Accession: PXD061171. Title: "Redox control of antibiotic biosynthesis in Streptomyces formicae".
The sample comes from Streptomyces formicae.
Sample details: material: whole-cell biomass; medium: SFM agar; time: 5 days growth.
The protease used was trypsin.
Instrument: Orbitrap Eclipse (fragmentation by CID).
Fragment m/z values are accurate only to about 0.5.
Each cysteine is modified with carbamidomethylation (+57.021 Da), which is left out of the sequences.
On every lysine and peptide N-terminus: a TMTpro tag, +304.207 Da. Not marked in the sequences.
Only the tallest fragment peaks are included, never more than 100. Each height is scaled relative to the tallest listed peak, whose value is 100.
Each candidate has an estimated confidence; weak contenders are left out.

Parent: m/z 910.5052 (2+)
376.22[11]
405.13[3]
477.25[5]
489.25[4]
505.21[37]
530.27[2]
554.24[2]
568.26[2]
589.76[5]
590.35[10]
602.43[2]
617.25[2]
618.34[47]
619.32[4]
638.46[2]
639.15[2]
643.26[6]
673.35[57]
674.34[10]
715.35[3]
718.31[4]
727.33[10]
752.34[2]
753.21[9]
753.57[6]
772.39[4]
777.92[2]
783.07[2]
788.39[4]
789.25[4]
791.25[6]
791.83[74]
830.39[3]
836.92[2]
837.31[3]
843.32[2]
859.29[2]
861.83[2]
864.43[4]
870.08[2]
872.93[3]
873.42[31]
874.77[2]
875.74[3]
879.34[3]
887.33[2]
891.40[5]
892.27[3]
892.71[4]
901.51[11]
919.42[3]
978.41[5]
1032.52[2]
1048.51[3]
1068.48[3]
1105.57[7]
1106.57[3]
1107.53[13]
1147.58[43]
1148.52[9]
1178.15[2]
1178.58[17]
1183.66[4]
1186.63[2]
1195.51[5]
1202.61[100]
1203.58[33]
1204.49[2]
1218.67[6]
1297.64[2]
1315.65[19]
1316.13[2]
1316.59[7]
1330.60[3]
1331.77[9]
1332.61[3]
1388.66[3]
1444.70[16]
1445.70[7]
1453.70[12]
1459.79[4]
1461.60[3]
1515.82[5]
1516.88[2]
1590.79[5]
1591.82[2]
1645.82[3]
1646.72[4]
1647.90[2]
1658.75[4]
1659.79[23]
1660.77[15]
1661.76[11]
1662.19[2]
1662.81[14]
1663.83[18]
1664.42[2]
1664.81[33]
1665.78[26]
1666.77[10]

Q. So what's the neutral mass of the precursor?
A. 1818.996 Da = 2 × (m/z − 1.00728).

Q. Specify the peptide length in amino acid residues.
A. 14 residues long.

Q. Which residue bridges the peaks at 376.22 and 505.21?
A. The observed gap, 128.99, agrees with the residue mass of glutamate (E), 129.04.

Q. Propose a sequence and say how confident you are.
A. AELPGFLDAIGAWR (99%)

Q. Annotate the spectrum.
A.
489.25  y4+
673.35  y6+
788.39  y7+
1048.51  y9+
1105.57  y10+
1202.61  y11+
1315.65  y12+
1444.70  y13+
376.22  b1+
505.21  b2+
618.34  b3+
715.35  b4+
772.39  b5+
919.42  b6+
1032.52  b7+
1147.58  b8+
1218.67  b9+
1331.77  b10+
1388.66  b11+
1459.79  b12+
1645.82  b13+
1297.64  y12-H2O+
477.25  a2+
590.35  a3+
891.40  a6+
619.32  b3+ iso1
674.34  y6+ iso1
1106.57  y10+ iso1
1148.52  b8+ iso1
1203.58  y11+ iso1
1332.61  b10+ iso1
1445.70  y13+ iso1

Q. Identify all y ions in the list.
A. y4, y6, y7, y9, y10, y11, y12 and y13.

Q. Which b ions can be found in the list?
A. b1, b2, b3, b4, b5, b6, b7, b8, b9, b10, b11, b12 and b13.

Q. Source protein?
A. Trehalose 6-phosphate phosphatase (KY5_3677c, A0A291QB58), residues 134 to 147.